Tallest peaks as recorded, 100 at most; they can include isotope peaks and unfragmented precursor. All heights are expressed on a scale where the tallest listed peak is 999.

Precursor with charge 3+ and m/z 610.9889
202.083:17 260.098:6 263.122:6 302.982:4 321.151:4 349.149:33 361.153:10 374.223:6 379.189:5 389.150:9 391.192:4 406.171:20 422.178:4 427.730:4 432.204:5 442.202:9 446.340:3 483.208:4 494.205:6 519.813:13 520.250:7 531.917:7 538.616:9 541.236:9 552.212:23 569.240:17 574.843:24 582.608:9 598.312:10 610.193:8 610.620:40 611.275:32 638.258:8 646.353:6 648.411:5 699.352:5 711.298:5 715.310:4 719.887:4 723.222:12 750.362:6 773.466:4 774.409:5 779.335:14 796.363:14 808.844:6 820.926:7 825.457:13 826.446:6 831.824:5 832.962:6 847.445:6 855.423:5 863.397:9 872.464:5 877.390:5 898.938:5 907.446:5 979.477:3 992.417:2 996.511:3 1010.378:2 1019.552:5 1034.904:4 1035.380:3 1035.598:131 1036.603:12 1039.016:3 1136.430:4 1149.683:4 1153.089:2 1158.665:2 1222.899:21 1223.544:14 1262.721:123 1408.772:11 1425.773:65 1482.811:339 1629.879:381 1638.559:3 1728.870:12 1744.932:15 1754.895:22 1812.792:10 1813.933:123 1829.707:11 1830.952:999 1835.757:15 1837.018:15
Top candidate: SNFGYNIPLK[hydroxyisobutyryl]HLADR
ID confidence: probable
Modifications: hydroxyisobutyrylation on K10; Formula: C83H127N23O24; Calculated monoisotopic mass: 1829.9424 Da; Mass error: +1.3 ppm; Matched intensity: 78%; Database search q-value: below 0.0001; Protein match: Proteasome subunit alpha type-3 (Psma3, O70435); Taxon: Mus musculus
Peak identities: b2 at 202.08, a3 at 321.15, b3 at 349.15, b4-NH3 at 389.15, b4 at 406.17, b5-NH3 at 552.21, b5 at 569.24, y9++ at 574.84, b7-NH3 at 779.34, b7 at 796.36, y6 at 825.46, y14++ at 872.46, y8 at 1035.60, y8 isotope at 1036.60, y10 at 1262.72, y11-NH3 at 1408.77, y11 at 1425.77, y12 at 1482.81, y13 at 1629.88, parent at 1830.95

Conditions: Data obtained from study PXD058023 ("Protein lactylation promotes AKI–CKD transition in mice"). Species: Mus musculus. Conditions of this sample: material: kidney. The proteins underwent trypsin digestion. For these measurements the instrument was timsTOF Pro. Fragment peaks have been charge-reduced to 1+ wherever their charge could be determined.